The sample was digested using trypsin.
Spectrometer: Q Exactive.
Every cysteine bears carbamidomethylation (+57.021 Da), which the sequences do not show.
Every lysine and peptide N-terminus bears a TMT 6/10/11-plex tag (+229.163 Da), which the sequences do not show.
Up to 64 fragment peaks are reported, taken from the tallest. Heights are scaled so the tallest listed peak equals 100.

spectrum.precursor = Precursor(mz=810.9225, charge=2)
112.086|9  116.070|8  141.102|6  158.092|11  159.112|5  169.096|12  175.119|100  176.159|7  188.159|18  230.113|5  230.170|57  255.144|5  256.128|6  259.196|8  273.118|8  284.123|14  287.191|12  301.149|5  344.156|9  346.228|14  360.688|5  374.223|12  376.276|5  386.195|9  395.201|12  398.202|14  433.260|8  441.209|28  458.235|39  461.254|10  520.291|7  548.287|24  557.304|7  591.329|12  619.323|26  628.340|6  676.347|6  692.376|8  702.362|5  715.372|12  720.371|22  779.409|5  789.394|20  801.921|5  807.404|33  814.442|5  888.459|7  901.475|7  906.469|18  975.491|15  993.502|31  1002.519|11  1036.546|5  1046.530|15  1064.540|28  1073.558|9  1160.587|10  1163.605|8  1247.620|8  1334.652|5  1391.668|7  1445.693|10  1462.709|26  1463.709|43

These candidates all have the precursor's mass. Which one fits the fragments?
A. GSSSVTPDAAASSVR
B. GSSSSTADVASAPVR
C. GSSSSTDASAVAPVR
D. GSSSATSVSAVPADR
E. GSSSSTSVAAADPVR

D

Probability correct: 99%
Annotated peaks: {"y(1)": 175.119, "y(4)": 458.235, "y(5)": 557.304, "y(6)": 628.340, "y(7)": 715.372, "y(8)": 814.442, "y(9)": 901.475, "y(10)": 1002.519, "y(11)": 1073.558, "y(12)": 1160.587, "y(13)": 1247.620, "y(14)": 1334.652, "b(1)": 287.191, "b(2)": 374.223, "b(3)": 461.254, "b(4)": 548.287, "b(5)": 619.323, "b(6)": 720.371, "b(7)": 807.404, "b(8)": 906.469, "b(9)": 993.502, "b(10)": 1064.540, "b(11)": 1163.605, "y(1)-NH3": 158.092, "y(2)-NH3": 273.118, "y(3)-NH3": 344.156, "y(4)-NH3": 441.209, "b(6)-H2O": 702.362, "b(7)-H2O": 789.394, "b(8)-H2O": 888.459, "b(9)-H2O": 975.491, "b(10)-H2O": 1046.530, "a(1)": 259.196, "a(2)": 346.228, "a(3)": 433.260, "a(4)": 520.291, "a(5)": 591.329, "a(6)": 692.376, "a(7)": 779.409, "a(10)": 1036.546, "prec-H2O 2+": 801.921, "int PA-CO": 141.102, "int PA": 169.096, "int PAD": 284.123, "immonium R-NH3": 112.086, "whole tag": 230.170}